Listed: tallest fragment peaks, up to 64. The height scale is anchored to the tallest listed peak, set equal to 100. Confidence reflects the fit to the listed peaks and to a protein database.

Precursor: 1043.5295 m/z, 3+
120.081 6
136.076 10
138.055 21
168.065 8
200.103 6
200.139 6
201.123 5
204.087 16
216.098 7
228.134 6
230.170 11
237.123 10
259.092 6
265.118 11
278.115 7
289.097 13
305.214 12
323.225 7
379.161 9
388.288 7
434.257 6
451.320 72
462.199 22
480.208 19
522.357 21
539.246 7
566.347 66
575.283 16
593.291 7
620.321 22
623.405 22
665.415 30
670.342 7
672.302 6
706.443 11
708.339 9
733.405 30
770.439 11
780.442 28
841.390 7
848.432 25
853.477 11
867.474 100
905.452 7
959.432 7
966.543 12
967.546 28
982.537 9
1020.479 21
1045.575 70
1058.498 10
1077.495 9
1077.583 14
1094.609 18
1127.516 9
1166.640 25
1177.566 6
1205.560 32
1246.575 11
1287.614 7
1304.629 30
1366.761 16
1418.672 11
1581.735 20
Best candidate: TYNTINPTDGSVIC(cam)QVSLAQVSDVDK(tmtpro), high, 99%
Matched intensity: 46% | Bonds covered: 12 of 25 | From protein: Cytosolic 10-formyltetrahydrofolate dehydrogenase (Aldh1l1, P28037) | Location: 438-463 | Taxon: Rattus norvegicus
Annotated peaks: imm. Y 136.076, internal-AQ 200.103, internal-IN-CO 200.139, internal-SL 201.123, internal-NT 216.098, internal-IN 228.134, a2 237.123, b2 265.118, internal-YN 278.115, internal-C(cam)Q 289.097, whole tag 305.214, b3 379.161, y1 451.320, b4-H2O 462.199, b4 480.208, y2 566.347, b5-H2O 575.283, b5 593.291, y3 665.415, y4 780.442, y5 867.474, y6 966.543, b10 1077.495, y7-NH3 1077.583, y7 1094.609

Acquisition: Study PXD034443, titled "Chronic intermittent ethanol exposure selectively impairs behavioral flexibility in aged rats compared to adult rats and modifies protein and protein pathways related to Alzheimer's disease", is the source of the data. Sample from Rattus norvegicus. Experimental condition: material: hippocampus; time: young adult (8 weeks old at start); tmt mix: ethanol gavage and water gavage rats; fraction: 17. Protease used: trypsin. The experiment used Q Exactive HF as its mass spectrometer.